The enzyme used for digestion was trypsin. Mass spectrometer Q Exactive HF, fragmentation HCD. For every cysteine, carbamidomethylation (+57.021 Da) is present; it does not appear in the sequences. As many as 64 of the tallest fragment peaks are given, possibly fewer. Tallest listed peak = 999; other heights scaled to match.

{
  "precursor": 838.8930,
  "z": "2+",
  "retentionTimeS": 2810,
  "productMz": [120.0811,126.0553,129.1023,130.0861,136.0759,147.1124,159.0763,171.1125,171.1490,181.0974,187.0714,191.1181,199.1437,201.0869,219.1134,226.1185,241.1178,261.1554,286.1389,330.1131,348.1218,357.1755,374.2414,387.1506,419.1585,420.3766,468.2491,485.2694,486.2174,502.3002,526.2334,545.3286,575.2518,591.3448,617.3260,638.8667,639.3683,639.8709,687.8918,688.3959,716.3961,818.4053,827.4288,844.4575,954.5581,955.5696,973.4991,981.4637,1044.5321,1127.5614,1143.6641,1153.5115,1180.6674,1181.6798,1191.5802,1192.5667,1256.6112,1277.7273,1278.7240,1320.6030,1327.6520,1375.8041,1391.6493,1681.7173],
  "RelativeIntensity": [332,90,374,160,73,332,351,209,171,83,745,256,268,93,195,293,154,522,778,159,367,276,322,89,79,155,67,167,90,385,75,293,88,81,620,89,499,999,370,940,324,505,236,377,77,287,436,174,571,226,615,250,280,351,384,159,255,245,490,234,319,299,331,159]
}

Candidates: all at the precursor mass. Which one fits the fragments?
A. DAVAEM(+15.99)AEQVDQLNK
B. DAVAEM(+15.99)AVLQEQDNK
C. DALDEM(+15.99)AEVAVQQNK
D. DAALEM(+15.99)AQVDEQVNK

A, namely DAVAEM(+15.99)AEQVDQLNK. b and y ions matched in the spectrum: 16 for A, 11 for B, 3 for C and 4 for D.

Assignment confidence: 0.99
Annotation: 286.1389 b3; 187.0714 b2; 617.3260 y5; 1044.5321 y9; 261.1554 y2; 973.4991 y8; 502.3002 y4; 1191.5802 y10; 844.4575 y7; 129.1023 y1-H2O; 348.1218 int(AEM(+15.99)); 159.0763 a2; 147.1124 y1; 1391.6493 y12; 716.3961 y6; 374.2414 y3; 1327.6520 y12-CH4SO; 357.1755 b4; 1256.6112 y11-CH4SO; 827.4288 y7-NH3; 1320.6030 y11; 485.2694 y4-NH3; 130.0861 y1-NH3; 330.1131 int(AEM(+15.99)-H2O); 486.2174 b5; 419.1585 int(AEM(+15.99)A)